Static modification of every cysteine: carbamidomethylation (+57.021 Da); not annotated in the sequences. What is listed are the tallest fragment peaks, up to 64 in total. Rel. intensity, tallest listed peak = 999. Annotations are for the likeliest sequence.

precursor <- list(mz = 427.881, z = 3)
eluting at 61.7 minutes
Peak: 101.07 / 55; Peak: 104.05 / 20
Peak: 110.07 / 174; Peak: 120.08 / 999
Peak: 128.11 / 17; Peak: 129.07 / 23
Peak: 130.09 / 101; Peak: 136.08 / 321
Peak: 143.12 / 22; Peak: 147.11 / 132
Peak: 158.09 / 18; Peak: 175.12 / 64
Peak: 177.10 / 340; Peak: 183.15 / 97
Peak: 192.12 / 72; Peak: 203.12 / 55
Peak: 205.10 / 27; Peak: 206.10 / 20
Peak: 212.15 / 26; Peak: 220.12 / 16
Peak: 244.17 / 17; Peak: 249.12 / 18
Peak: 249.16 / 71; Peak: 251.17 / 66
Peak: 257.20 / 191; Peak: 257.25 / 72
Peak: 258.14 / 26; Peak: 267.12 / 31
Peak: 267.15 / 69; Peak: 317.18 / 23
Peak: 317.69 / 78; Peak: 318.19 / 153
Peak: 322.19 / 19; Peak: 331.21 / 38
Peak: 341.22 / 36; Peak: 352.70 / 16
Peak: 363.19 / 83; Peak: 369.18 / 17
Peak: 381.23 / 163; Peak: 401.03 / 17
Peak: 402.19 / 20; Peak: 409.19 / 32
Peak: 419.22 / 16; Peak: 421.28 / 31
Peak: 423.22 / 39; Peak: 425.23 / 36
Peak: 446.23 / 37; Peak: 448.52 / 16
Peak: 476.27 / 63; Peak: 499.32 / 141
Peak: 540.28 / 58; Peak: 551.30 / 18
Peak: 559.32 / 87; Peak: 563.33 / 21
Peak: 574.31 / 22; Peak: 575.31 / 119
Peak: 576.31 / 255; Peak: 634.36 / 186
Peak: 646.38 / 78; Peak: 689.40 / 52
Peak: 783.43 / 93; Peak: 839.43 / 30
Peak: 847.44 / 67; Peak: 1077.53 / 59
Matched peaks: imm. M (104.05), imm. H (110.07), imm. F (120.08), y1-NH3 (130.09), y1 (147.11), a2 (177.10), y2-H2O (258.14), y3 (363.19), y4 (476.27), y6 (646.38), y7 (783.43), y9 (1077.53)
Best match: GFM[Oxidation]FHGIISEK
P(correct): 0.99
Backbone bonds with an ion: 6 of 10
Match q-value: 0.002
Observed mass: 1280.621 Da

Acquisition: The sample comes from Drosophila melanogaster. Recorded for this sample: strain: w1118; material: sperm from seminal vesicles; time: 7 days old; medium: cornmeal medium. Proteins were digested with trypsin. Data acquired on Q Exactive.